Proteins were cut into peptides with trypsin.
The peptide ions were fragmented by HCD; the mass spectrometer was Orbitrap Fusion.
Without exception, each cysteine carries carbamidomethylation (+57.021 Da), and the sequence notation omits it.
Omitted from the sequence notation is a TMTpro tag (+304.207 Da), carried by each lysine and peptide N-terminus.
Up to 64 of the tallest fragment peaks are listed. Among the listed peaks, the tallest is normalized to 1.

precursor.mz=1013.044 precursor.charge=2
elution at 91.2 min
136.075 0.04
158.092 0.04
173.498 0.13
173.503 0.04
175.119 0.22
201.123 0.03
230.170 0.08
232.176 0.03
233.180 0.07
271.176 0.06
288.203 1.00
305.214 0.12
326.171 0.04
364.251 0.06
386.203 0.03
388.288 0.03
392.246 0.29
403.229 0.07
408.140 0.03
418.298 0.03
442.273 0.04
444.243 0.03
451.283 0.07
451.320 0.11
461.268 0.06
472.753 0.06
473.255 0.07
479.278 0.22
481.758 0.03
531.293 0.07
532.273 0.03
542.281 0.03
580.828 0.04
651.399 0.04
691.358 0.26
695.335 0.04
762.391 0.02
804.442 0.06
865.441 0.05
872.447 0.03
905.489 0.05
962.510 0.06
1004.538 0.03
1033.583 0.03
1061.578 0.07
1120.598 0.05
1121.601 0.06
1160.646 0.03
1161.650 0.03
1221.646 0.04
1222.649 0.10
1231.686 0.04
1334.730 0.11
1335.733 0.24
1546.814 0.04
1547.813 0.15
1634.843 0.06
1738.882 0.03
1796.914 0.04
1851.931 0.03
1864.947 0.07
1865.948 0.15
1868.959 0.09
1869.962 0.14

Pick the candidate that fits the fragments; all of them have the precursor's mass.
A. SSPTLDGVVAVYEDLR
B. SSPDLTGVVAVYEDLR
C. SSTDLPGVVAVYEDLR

B, i.e. SSPDLTGVVAVYEDLR.

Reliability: very high, 99%
Matched peaks: 136.075 (imm Y) | 158.092 (y1-NH3) | 175.119 (y1) | 271.176 (y2-NH3) | 288.203 (y2) | 305.214 (tag ion) | 326.171 (int(PDL)) | 364.251 (a1) | 386.203 (y3-NH3) | 392.246 (b1) | 403.229 (y3) | 408.140 (int(YED)) | 451.283 (a2) | 461.268 (b2-H2O) | 479.278 (b2) | 532.273 (y4) | 691.358 (b4) | 695.335 (y5) | 804.442 (b5) | 865.441 (y7) | 905.489 (b6) | 962.510 (b7) | 1004.538 (prec-NH3++) | 1033.583 (a8) | 1061.578 (b8) | 1120.598 (y10) | 1121.601 (y10 iso1) | 1160.646 (b9) | 1161.650 (b9 iso1) | 1221.646 (y11) | 1231.686 (b10) | 1334.730 (y12) | 1546.814 (y14)